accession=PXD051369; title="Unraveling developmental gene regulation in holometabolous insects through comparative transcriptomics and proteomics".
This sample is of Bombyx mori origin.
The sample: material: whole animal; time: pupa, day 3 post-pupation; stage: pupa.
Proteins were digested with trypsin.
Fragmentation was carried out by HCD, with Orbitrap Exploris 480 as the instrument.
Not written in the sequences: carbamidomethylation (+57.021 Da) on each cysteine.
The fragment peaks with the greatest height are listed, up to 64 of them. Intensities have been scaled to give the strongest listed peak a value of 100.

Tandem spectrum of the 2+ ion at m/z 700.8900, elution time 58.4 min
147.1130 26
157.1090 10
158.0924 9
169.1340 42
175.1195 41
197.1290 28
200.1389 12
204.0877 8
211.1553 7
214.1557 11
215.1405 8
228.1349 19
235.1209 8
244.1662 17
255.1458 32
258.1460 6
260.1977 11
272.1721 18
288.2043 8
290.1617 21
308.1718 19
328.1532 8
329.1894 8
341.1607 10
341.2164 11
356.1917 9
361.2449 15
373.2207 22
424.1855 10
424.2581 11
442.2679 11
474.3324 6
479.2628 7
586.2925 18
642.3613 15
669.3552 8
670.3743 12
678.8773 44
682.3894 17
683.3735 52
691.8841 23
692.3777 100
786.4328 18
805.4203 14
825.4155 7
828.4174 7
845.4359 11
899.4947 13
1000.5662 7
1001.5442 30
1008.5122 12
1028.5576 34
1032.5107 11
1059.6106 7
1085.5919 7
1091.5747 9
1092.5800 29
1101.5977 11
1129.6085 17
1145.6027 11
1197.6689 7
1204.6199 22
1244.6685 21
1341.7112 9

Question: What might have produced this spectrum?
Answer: RVISCGILETPR
Confidence: 99%
Close rivals: none

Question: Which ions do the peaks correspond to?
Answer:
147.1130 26 ?
157.1090 10 y(1)-H2O
158.0924 9 y(1)-NH3
169.1340 42 ?
175.1195 41 y(1)
197.1290 28 ?
200.1389 12 ?
204.0877 8 ?
211.1553 7 ?
214.1557 11 ?
215.1405 8 ?
228.1349 19 ?
235.1209 8 ?
244.1662 17 ?
255.1458 32 y(2)-NH3
258.1460 6 ?
260.1977 11 ?
272.1721 18 y(2)
288.2043 8 ?
290.1617 21 ?
308.1718 19 ?
328.1532 8 ETP internal
329.1894 8 ?
341.1607 10 ?
341.2164 11 ?
356.1917 9 y(3)-NH3
361.2449 15 ?
373.2207 22 y(3)
424.1855 10 ?
424.2581 11 ?
442.2679 11 ?
474.3324 6 ?
479.2628 7 ?
586.2925 18 ?
642.3613 15 ?
669.3552 8 ?
670.3743 12 ?
678.8773 44 ?
682.3894 17 ?
683.3735 52 ?
691.8841 23 precursor-H2O²⁺
692.3777 100 precursor-NH3²⁺
786.4328 18 b(7)
805.4203 14 ?
825.4155 7 ?
828.4174 7 ?
845.4359 11 ?
899.4947 13 ?
1000.5662 7 a(9)
1001.5442 30 ?
1008.5122 12 ?
1028.5576 34 b(9)
1032.5107 11 y(9)
1059.6106 7 ?
1085.5919 7 ?
1091.5747 9 ?
1092.5800 29 ?
1101.5977 11 ?
1129.6085 17 b(10)
1145.6027 11 y(10)
1197.6689 7 ?
1204.6199 22 ?
1244.6685 21 y(11)
1341.7112 9 ?

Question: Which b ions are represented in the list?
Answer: b7, b9 and b10.